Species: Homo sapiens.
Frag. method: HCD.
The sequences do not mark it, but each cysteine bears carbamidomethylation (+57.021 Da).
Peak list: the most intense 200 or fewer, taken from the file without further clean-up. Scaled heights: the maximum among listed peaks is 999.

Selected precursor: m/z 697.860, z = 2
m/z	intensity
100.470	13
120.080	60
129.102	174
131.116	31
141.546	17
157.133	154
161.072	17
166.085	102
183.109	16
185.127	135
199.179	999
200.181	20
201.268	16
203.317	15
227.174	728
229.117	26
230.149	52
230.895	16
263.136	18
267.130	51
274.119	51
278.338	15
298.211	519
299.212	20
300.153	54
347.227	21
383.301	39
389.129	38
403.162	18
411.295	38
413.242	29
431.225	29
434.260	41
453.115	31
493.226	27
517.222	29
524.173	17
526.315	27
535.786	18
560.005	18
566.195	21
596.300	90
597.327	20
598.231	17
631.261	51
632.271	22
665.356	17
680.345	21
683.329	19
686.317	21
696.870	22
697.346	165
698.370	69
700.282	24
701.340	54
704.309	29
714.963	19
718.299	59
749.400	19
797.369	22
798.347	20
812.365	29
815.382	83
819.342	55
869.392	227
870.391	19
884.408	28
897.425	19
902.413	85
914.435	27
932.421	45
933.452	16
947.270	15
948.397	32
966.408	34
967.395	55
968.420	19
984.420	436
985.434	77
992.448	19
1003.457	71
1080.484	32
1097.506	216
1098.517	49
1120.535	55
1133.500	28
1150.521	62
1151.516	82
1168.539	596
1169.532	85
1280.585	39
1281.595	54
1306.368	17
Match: IIALDGDTKNSTF
P(correct): 99%
Mods: none; Formula: C61H99N15O22; Calculated mass: 1393.7089 Da; Bond coverage: 8 of 12; From protein: Transketolase (TKT, P29401); Order not shown by the fragments: D7-T8, K9-S11
Explained peaks: y1 at 166.085; y2 at 267.130; y5 at 596.300; y7 at 812.365; y8 at 869.392; y9 at 984.420; y10 at 1097.506; y11 at 1168.539; b2 at 227.174; b3 at 298.211; b4 at 411.295; b5 at 526.315; y9-H2O at 966.408; y9-NH3 at 967.395; y10-NH3 at 1080.484; y11-H2O at 1150.521; y11-NH3 at 1151.516; a2 at 199.179; a4 at 383.301; internal-IA-CO at 157.133; internal-IA at 185.127; internal-LD at 229.117; internal-TK at 230.149; internal-ALD at 300.153; internal-DGDT at 389.129; internal-TKNS at 431.225; immonium F at 120.080; a2 isotope at 200.181; b3 isotope at 299.212; y8 isotope at 870.391; y10 isotope at 1098.517